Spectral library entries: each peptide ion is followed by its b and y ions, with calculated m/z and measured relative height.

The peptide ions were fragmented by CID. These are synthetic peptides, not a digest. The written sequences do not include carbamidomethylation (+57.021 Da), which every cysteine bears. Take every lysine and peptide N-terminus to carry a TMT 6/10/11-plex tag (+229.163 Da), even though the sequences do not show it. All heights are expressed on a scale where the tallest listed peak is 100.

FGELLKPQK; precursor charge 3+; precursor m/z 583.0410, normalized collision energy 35
188.642 -> 3 = y1++
301.197 -> 2 = y3++
376.276 -> 20 = y1
377.239 -> 14 = b1
434.260 -> 4 = b2
479.826 -> 26 = y4++
504.334 -> 5 = y2
536.368 -> 13 = y5++
563.303 -> 25 = b3
592.910 -> 24 = y6++
601.387 -> 100 = y3
622.394 -> 6 = b7++
657.431 -> 4 = y7++
676.387 -> 15 = b4
686.424 -> 47 = b8++
789.471 -> 18 = b5
958.645 -> 4 = y4
1146.729 -> 5 = b6

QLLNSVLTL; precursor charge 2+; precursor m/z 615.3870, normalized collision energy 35
233.150 -> 46 = y2
346.234 -> 26 = y3
445.302 -> 3 = y4
532.334 -> 5 = y5
584.397 -> 28 = b3
646.377 -> 8 = y6
698.440 -> 8 = b4
785.472 -> 8 = b5
884.540 -> 77 = b6
997.624 -> 100 = b7

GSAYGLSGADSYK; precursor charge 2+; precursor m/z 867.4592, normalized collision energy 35
287.192 -> 2 = b1
374.224 -> 8 = b2
376.276 -> 17 = y1
445.261 -> 15 = b3
539.339 -> 8 = y2
608.324 -> 21 = b4
626.371 -> 100 = y3
665.346 -> 20 = b5
724.367 -> 1 = y12++
741.398 -> 11 = y4
778.430 -> 28 = b6
812.435 -> 5 = y5
922.483 -> 6 = b8
956.489 -> 29 = y7
993.520 -> 8 = b9
1069.573 -> 7 = y8
1108.547 -> 83 = b10
1126.594 -> 26 = y9
1195.579 -> 6 = b11
1289.657 -> 13 = y10
1358.643 -> 7 = b12
1360.695 -> 6 = y11
1447.727 -> 3 = y12

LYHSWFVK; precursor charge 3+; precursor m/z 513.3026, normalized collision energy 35
322.192 -> 17 = b3++
343.254 -> 6 = b1
365.708 -> 55 = b4++
376.276 -> 89 = y1
404.750 -> 6 = y4++
448.266 -> 6 = y5++
458.748 -> 41 = b5++
475.344 -> 74 = y2
506.318 -> 25 = b2
532.282 -> 46 = b6++
581.816 -> 26 = b7++
598.327 -> 2 = y7++
622.413 -> 100 = y3
643.377 -> 32 = b3
730.409 -> 26 = b4
808.492 -> 18 = y4
895.524 -> 4 = y5
916.488 -> 2 = b5

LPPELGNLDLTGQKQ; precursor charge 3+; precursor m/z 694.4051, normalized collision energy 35
343.254 -> 48 = b1
395.735 -> 10 = y5++
440.307 -> 10 = b2
452.277 -> 10 = y6++
504.334 -> 62 = y2
509.790 -> 5 = y7++
566.332 -> 5 = y8++
632.393 -> 29 = y3
651.864 -> 19 = y10++
666.402 -> 38 = b4
689.414 -> 10 = y4
779.486 -> 19 = b5
790.462 -> 48 = y5
836.508 -> 33 = b6
903.546 -> 14 = y6
950.551 -> 19 = b7
968.069 -> 100 = b14++
1018.573 -> 19 = y7
1063.635 -> 14 = b8
1178.662 -> 19 = b9
1291.746 -> 5 = b10

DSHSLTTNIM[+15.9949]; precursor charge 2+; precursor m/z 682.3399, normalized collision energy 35
279.137 -> 5 = y2
345.197 -> 3 = b1
393.180 -> 3 = y3
435.730 -> 2 = b6++
486.253 -> 2 = b7++
494.228 -> 5 = y4
543.275 -> 46 = b8++
569.288 -> 5 = b3
595.276 -> 6 = y5
599.817 -> 100 = b9++
656.320 -> 4 = b4
708.360 -> 1 = y6
769.404 -> 12 = b5
795.392 -> 2 = y7
870.452 -> 9 = b6
971.500 -> 6 = b7
1019.483 -> 2 = y9
1085.542 -> 10 = b8
1198.627 -> 4 = b9

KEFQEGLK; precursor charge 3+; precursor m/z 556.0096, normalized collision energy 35
245.184 -> 3 = y2++
294.218 -> 4 = b1++
338.216 -> 2 = y4++
358.739 -> 35 = b2++
376.276 -> 55 = y1
402.245 -> 6 = y5++
432.273 -> 27 = b3++
475.779 -> 5 = y6++
489.360 -> 34 = y2
496.302 -> 52 = b4++
540.300 -> 32 = y7++
546.381 -> 100 = y3
560.824 -> 2 = b5++
587.428 -> 3 = b1
589.335 -> 24 = b6++
645.877 -> 30 = b7++
675.424 -> 27 = y4
716.471 -> 8 = b2
803.482 -> 4 = y5
863.539 -> 8 = b3
950.551 -> 11 = y6
1079.593 -> 2 = y7
1120.640 -> 2 = b5
1290.746 -> 3 = b7

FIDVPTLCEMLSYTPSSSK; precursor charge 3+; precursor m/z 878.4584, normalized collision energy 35
367.716 -> 1 = y5++
376.276 -> 19 = y1
377.239 -> 4 = b1
418.240 -> 3 = y6++
463.308 -> 8 = y2
490.323 -> 11 = b2
499.771 -> 10 = y7++
543.287 -> 5 = y8++
550.340 -> 3 = y3
599.829 -> 2 = y9++
605.350 -> 10 = b3
637.372 -> 6 = y4
665.350 -> 4 = y10++
704.418 -> 45 = b4
729.871 -> 1 = y11++
734.425 -> 100 = y5
801.471 -> 6 = b5
809.886 -> 19 = y12++
835.472 -> 86 = y6
866.428 -> 31 = y13++
902.518 -> 7 = b6
916.952 -> 4 = y14++
965.479 -> 2 = y15++
998.536 -> 12 = y7
1015.013 -> 3 = y16++
1015.603 -> 16 = b7
1072.526 -> 2 = y17++
1085.568 -> 17 = y8
1129.068 -> 6 = y18++
1175.633 -> 8 = b8
1198.652 -> 2 = y9
1304.676 -> 4 = b9
1329.692 -> 1 = y10
1435.716 -> 3 = b10
1548.800 -> 3 = b11
1635.832 -> 1 = b12
1798.896 -> 2 = b13
1899.943 -> 1 = b14